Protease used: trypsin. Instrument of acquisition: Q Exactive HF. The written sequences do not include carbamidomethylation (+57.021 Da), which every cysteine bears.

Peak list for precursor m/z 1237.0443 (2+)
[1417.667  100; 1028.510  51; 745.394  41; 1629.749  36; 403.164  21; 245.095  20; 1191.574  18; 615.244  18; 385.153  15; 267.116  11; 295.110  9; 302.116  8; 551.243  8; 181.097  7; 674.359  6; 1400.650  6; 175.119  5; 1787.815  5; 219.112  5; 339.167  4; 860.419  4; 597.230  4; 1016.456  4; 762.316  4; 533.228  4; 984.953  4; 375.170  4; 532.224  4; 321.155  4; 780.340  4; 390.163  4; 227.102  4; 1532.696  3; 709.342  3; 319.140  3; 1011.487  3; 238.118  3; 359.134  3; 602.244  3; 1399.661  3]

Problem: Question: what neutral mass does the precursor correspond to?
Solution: 2472.074 Da = 2 × (m/z − 1.00728).

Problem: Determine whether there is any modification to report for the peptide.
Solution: Yes, the peptide is modified: oxidation on M5.

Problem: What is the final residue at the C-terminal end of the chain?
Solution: Arginine, i.e. R.

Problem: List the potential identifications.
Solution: YMFPM[Oxidation]GTPDPEYPADASQNGIR 99%

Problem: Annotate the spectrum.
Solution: 175.119 y1, 227.102 internal PE, 245.095 internal PM[Oxidation], 267.116 a2, 295.110 b2, 302.116 internal PM[Oxidation]G, 390.163 internal PEY, 403.164 internal PM[Oxidation]GT, 602.244 internal PDPEY, 615.244 internal PM[Oxidation]GTPD, 674.359 y6, 709.342 y13(2+), 745.394 y7, 780.340 b7-64, 860.419 y8, 1011.487 y10-17, 1016.456 y19(2+), 1028.510 y10, 1191.574 y11, 1399.661 y13-18, 1400.650 y13-17, 1417.667 y13, 1532.696 y14, 1629.749 y15, 1787.815 y17

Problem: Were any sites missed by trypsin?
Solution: No missed cleavages.